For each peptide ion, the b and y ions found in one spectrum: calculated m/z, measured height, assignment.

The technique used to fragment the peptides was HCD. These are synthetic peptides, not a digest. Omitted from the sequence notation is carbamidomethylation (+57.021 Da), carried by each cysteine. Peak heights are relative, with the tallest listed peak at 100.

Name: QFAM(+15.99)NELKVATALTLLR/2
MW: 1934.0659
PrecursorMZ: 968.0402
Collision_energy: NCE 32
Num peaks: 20
175.119 31 y1
276.134 12 b2
288.203 10 y2
347.171 16 b3
401.287 5 y3
494.207 4 b4
502.335 11 y4
615.419 6 y5
686.456 17 y6
721.440 11 y13^2
787.504 35 y7
794.958 6 y14^2
830.477 20 y15^2
858.541 90 y8
904.011 6 y16^2
957.609 100 y9
1085.704 72 y10
1198.788 47 y11
1327.831 15 y12
1441.874 19 y13

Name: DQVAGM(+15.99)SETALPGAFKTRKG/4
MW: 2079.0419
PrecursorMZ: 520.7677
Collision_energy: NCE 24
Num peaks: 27
244.093 50 b2
321.191 1 y9^3
343.161 13 b3
358.885 1 y10^3
360.235 1 y3
414.198 4 b4
416.247 6 y12^3
461.283 1 y4
471.220 8 b5
481.283 48 y9^2
488.272 2 y14^3
537.284 3 y15^3
537.825 19 y10^2
556.291 4 y16^3
573.343 36 y11^2
579.970 8 y17^3
589.378 1 y5
612.993 21 y18^3
618.255 6 b6
623.867 100 y12^2
688.388 11 y13^2
705.287 5 b7
731.904 19 y14^2
833.933 4 y16^2
869.451 2 y17^2
961.558 5 y9
1006.415 1 b10

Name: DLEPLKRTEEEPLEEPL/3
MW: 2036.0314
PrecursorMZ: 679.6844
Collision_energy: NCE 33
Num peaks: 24
132.102 7 y1
229.118 17 b2
229.155 100 y2
358.161 5 b3
358.197 1 y3
455.214 1 b4
541.796 1 b9^2
568.298 1 b5
606.317 1 b10^2
670.838 7 b11^2
671.330 5 y11^2
697.377 1 y6
719.365 7 b12^2
775.907 6 b13^2
826.419 2 y7
840.428 7 b14^2
840.446 7 y14^2
852.494 1 b7
904.949 6 b15^2
904.967 6 y15^2
1082.584 1 b9
1211.627 1 b10
1340.669 2 b11
1341.653 1 y11

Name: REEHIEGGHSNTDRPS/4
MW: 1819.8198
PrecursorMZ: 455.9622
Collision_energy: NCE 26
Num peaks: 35
203.103 11 y2
276.630 53 b4^2
286.151 11 b2
288.143 2 y5^2
333.172 18 b5^2
345.164 3 y6^2
349.165 37 b9^3
359.204 13 y3
378.176 30 b10^3
388.680 10 y7^2
397.693 12 b6^2
415.194 19 b3
416.190 36 b11^3
423.865 23 y12^3
426.204 3 b7^2
449.873 10 b12^3
454.715 12 b8^2
457.210 9 y8^2
469.552 8 y13^3
474.231 24 y4
485.720 2 y9^2
488.215 8 b13^3
512.566 12 y14^3
514.231 38 y10^2
523.244 36 b9^2
540.249 5 b14^3
552.253 100 b4
566.760 4 b10^2
575.278 50 y5
578.753 92 y11^2
635.295 39 y12^2
665.337 2 b5
689.321 28 y6
776.353 18 y7
908.422 8 b8

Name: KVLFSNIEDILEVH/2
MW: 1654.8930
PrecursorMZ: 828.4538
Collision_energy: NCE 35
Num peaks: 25
156.077 100 y1
228.171 8 b2
255.145 37 y2
341.255 13 b3
384.188 14 y3
484.258 1 y8^2
488.323 7 b4
497.272 16 y4
523.779 3 b9^2
580.322 2 b10^2
610.356 7 y5
689.398 3 b6
725.383 6 y6
854.425 10 y7
931.525 4 b8
967.509 5 y8
1046.552 16 b9
1081.552 4 y9
1159.636 11 b10
1168.584 10 y10
1272.720 4 b11
1315.653 6 y11
1401.762 6 b12
1428.737 5 y12
1500.831 2 b13

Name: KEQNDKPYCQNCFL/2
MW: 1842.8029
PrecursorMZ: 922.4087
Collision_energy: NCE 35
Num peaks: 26
132.102 6 y1
258.145 19 b2
279.170 35 y2
386.203 29 b3
439.201 20 y3
500.246 14 b4
502.246 4 b8^2
553.244 6 y4
582.261 9 b9^2
615.273 90 b5
615.276 90 y9^2
681.302 10 y5
703.312 34 b11^2
729.811 3 y11^2
743.368 100 b6
783.327 13 b12^2
840.421 6 b7
841.333 6 y6
856.861 8 b13^2
1003.484 25 b8
1101.449 21 y8
1163.515 14 b9
1229.544 7 y9
1291.574 9 b10
1405.616 6 b11
1458.614 3 y11